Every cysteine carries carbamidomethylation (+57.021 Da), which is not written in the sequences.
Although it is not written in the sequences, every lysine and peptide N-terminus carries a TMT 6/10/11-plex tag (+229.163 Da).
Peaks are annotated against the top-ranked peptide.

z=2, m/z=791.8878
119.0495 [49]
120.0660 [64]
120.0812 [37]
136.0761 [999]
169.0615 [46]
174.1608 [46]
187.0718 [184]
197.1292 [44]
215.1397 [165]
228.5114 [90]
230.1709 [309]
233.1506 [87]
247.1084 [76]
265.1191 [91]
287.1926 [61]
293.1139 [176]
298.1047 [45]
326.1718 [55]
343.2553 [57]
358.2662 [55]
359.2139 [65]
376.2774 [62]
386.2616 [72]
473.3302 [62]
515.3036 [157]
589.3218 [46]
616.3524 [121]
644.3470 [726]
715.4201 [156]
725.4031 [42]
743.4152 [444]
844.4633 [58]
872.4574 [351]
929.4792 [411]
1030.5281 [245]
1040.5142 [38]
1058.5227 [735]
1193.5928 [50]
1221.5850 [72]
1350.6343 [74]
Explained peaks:
120.0660  y(1)
233.1506  y(2)
287.1926  b(1)
386.2616  b(2)
515.3036  b(3)
644.3470  b(4)
743.4152  b(5)
872.4574  b(6)
929.4792  b(7)
1058.5227  b(8)
1221.5850  b(9)
1350.6343  b(10)
215.1397  y(2)-H2O
725.4031  b(5)-H2O
1040.5142  b(8)-H2O
358.2662  a(2)
616.3524  a(4)
715.4201  a(5)
844.4633  a(6)
1030.5281  a(8)
1193.5928  a(9)
169.0615  int. EG-H2O
187.0718  int. EG
265.1191  int. EY-CO
293.1139  int. EY
136.0761  Y immonium
230.1709  intact tag
Top candidate: GVEEVEGEYELT
Probability: 0.99
PTMs: only the fixed ones
Elemental formula: C66[13C]4H108N13[15N]O27
Monoisotopic mass: 1581.7613 Da
Share of listed intensity explained: 89%
Cleavages seen: 11 of 11
Source protein: Large ribosomal subunit protein uL18 (RPL5, P26321)
Protein positions: 121-132
Organism: Saccharomyces cerevisiae
Observed mass: 1581.761 Da
Stretches of unproven order: none

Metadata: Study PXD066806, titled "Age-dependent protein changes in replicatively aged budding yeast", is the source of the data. Species: Saccharomyces cerevisiae. Sample details: strain: BY4743 (diploid); material: isolated nuclei. The proteins had been digested by trypsin. These spectra were measured on Q Exactive.